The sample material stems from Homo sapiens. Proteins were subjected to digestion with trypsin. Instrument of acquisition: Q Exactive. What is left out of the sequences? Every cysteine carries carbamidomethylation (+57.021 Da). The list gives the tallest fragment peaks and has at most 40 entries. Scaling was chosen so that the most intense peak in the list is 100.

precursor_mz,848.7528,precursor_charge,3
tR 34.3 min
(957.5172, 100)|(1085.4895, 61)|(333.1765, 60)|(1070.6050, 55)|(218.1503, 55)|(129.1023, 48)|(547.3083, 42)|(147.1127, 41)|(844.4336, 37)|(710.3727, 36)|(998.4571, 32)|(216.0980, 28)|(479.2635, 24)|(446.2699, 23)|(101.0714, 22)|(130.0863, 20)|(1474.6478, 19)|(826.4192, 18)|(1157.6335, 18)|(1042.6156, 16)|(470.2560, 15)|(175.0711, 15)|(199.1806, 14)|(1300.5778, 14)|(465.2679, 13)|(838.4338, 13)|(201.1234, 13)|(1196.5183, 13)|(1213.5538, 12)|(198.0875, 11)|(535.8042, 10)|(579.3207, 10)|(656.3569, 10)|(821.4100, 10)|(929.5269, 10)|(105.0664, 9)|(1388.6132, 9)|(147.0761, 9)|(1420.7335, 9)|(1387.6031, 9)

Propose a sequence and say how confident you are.
1) GMTRPLSTLISSSQSCQYTLDAK, high, 99%

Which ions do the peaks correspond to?
101.0714: Imm-Q; 129.1023: y1-H2O+; 130.0863: y1-NH3+; 147.0761: internal SS-CO; 147.1127: y1+; 175.0711: internal SS; 198.0875: internal SQ-H2O; 201.1234: y2-NH3+; 216.0980: internal SQ; 218.1503: y2+; 333.1765: y3+; 470.2560: b9-H2O++; 479.2635: b9++; 535.8042: b10++; 547.3083: y5+; 579.3207: b11++; 656.3569: b6+; 710.3727: y6+; 821.4100: y7-NH3+; 826.4192: b8-H2O+; 838.4338: y7+; 844.4336: b8+; 929.5269: a9+; 957.5172: b9+; 998.4571: y8+; 1070.6050: b10+; 1085.4895: y9+; 1157.6335: b11+; 1196.5183: y10-NH3+; 1213.5538: y10+; 1300.5778: y11+; 1387.6031: y12+; 1388.6132: y12+ isotope; 1474.6478: y13+